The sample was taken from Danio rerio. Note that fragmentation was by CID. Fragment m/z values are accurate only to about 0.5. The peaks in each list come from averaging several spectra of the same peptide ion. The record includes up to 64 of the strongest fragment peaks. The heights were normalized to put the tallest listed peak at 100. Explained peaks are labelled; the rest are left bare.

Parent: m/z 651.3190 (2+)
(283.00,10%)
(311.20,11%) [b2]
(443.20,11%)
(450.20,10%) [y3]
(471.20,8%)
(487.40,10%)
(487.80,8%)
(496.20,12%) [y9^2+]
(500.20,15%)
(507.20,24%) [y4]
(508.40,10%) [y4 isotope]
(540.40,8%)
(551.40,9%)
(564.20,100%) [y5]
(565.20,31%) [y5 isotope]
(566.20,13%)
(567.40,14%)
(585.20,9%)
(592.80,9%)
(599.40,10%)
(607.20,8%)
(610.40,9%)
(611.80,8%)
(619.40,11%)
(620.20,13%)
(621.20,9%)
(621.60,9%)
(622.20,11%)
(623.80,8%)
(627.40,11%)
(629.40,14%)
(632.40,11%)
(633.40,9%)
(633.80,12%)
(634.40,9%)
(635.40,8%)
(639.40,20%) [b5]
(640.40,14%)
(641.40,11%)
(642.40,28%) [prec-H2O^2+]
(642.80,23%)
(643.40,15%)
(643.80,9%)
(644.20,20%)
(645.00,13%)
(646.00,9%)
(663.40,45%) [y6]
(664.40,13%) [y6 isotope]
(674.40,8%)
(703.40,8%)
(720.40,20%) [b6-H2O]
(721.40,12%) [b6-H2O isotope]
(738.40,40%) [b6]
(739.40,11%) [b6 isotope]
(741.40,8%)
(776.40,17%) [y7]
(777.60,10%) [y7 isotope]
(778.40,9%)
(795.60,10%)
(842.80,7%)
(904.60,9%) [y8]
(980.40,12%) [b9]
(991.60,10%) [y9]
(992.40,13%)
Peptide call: FYSQLVGGQM[Oxidation]R
Confidence in the match: very high
Monoisotopic mass: 1300.6234 Da | Backbone bonds with an ion: 8 of 10 | Order taken from the database: F1-Y2, M10-R11